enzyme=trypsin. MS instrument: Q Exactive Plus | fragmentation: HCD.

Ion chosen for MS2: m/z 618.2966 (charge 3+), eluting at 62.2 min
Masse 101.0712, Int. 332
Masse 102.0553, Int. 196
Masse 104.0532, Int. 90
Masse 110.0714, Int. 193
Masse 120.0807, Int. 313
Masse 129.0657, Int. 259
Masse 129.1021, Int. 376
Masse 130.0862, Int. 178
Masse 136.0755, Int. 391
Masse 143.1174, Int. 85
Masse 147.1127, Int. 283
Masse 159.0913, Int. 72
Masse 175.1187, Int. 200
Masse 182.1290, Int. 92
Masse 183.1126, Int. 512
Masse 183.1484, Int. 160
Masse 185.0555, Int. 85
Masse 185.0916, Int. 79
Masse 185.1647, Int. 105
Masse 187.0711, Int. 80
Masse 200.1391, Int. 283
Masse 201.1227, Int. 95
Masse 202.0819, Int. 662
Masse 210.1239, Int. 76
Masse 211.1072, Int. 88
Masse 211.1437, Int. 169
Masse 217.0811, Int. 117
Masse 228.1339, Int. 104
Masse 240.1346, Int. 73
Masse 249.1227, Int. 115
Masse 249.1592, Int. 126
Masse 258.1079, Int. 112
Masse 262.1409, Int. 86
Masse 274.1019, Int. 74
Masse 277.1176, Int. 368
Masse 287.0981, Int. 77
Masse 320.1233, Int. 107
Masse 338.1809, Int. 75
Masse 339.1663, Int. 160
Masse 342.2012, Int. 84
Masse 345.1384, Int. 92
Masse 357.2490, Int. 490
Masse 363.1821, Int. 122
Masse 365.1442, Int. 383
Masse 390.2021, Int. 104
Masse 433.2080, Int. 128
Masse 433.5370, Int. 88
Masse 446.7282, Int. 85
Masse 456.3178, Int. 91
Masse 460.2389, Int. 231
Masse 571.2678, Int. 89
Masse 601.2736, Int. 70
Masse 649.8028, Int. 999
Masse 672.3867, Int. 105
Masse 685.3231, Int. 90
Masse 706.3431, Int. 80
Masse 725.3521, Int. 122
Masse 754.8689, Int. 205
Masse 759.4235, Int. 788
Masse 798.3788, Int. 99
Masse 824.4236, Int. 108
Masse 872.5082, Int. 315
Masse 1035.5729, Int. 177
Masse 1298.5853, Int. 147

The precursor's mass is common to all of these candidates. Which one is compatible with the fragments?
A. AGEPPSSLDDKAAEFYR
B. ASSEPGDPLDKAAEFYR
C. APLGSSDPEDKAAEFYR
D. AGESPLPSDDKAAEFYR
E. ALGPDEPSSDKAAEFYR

Option: D; peptide: AGESPLPSDDKAAEFYR.

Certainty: 0.99
Ions assigned: 101.0712 is a2, 102.0553 is immonium E, 120.0807 is immonium F, 129.0657 is b2, 136.0755 is immonium Y, 175.1187 is y1, 258.1079 is b3, 274.1019 is internal GES, 338.1809 is y2, 345.1384 is b4, 601.2736 is y10 2+, 649.8028 is y11 2+, 685.3231 is y5, 706.3431 is y12 2+, 754.8689 is y13 2+, 798.3788 is y14 2+, 1298.5853 is y11